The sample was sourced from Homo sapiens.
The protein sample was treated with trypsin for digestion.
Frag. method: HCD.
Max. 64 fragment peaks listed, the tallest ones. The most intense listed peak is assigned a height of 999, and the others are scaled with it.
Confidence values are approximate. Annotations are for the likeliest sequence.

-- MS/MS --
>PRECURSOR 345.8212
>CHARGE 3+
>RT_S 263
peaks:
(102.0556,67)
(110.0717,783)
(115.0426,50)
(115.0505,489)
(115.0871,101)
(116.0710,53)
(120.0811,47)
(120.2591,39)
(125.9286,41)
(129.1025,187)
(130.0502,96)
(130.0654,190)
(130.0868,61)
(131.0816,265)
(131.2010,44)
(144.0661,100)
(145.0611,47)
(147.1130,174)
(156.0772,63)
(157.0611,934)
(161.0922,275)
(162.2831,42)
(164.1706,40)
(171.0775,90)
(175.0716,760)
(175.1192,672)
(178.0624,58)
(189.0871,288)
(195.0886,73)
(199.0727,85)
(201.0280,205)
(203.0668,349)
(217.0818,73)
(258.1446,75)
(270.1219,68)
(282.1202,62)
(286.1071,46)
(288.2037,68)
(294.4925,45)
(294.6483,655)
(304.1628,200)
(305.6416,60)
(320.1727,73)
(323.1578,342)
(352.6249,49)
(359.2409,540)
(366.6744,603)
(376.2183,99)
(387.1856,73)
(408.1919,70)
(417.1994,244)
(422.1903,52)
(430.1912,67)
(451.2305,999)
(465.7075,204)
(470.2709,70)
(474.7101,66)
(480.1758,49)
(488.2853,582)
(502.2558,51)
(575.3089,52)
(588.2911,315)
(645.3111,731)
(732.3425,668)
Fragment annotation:
imm(E): 102.0556
imm(H): 110.0717
imm(F): 120.0811
internal-SG: 145.0611
internal-TS-CO: 161.0922
internal-TS-H2O: 171.0775
a2: 175.0716
y1: 175.1192
internal-TS: 189.0871
internal-GH: 195.0886
internal-DT-H2O: 199.0727
b2: 203.0668
internal-DT: 217.0818
internal-SGH: 282.1202
b3-H2O: 286.1071
y4²⁺: 294.6483
y2: 304.1628
y5²⁺: 323.1578
y6²⁺: 366.6744
y7-H2O²⁺: 408.1919
y7²⁺: 417.1994
y3: 451.2305
y8-H2O²⁺: 465.7075
y8²⁺: 474.7101
y4: 588.2911
y5: 645.3111
y6: 732.3425
Top candidate: SDTSGHFER (50%); alternatively SDTSGHFQ(+0.98)R (40%)
More than one sequence is compatible with the scan.
Precursor neutral mass: 1034.442 Da